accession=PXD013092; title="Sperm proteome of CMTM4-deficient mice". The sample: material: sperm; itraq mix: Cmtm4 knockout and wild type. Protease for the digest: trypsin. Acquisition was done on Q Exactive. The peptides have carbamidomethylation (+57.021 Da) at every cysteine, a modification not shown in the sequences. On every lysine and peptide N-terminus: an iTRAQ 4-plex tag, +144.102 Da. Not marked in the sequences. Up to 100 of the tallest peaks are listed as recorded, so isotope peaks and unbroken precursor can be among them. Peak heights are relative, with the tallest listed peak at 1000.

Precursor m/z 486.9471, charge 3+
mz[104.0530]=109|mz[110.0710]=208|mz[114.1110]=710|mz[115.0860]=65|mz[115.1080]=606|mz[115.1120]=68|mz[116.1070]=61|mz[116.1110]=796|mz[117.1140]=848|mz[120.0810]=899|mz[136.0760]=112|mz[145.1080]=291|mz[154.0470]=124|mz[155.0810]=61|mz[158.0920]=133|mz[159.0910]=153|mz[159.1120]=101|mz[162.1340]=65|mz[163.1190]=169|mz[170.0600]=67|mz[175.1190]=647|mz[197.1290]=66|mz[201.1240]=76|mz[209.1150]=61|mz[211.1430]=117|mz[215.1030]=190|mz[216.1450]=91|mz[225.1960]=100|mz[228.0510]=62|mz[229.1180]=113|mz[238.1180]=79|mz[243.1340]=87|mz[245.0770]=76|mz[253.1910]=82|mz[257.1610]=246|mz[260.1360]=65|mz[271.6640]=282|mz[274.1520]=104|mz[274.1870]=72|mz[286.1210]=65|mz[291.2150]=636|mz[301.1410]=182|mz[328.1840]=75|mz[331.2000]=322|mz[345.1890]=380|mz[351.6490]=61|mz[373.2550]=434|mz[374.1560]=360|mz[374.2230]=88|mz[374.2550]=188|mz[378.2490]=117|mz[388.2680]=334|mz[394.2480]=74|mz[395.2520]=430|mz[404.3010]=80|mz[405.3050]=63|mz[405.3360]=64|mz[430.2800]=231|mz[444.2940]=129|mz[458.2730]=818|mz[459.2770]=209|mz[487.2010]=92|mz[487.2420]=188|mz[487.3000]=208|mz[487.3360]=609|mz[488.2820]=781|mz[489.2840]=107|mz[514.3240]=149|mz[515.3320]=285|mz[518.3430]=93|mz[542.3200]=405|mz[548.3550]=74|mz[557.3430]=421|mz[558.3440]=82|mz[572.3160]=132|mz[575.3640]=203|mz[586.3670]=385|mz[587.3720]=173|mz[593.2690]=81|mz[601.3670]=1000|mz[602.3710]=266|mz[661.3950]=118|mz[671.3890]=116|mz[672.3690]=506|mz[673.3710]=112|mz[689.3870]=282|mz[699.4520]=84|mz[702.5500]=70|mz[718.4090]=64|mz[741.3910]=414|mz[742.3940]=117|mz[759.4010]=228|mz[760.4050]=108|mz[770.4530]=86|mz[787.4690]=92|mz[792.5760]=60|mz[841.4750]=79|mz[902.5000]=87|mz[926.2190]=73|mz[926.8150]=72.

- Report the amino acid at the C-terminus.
  R, that is, arginine.

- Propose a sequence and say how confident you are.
  AELVDSVLDVVR
Match probability: 0.99
Next best: none in contention

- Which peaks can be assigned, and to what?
  y1 +R = 175.1190, y2 +V = 274.1870, y3 +V = 373.2550, y5 +LD = 601.3670, y7 +SV = 787.4690, y8 +D = 902.5000, b1 +A = 216.1450, b2 +E = 345.1890, b3 +L = 458.2730, b4 +V = 557.3430, b5 +D = 672.3690, b6 +S = 759.4010, y1-NH3 = 158.0920, y2-NH3 = 257.1610, b6-H2O = 741.3910, a3 = 430.2800, int(LVD) = 328.1840, cleaved tag = 145.1080, reporter = 114.1110, reporter = 115.1080, reporter = 115.1120, reporter = 116.1070, reporter = 116.1110, reporter = 117.1140, y3 iso1 = 374.2550, b3 iso1 = 459.2770, b4 iso1 = 558.3440, y5 iso1 = 602.3710, b5 iso1 = 673.3710, b6-H2O iso1 = 742.3940, b6 iso1 = 760.4050

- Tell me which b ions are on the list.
  b1, b2, b3, b4, b5 and b6.

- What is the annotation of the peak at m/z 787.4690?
  m/z 787.4690, ion y7, the last 7 residues (SVLDVVR), charge 1+.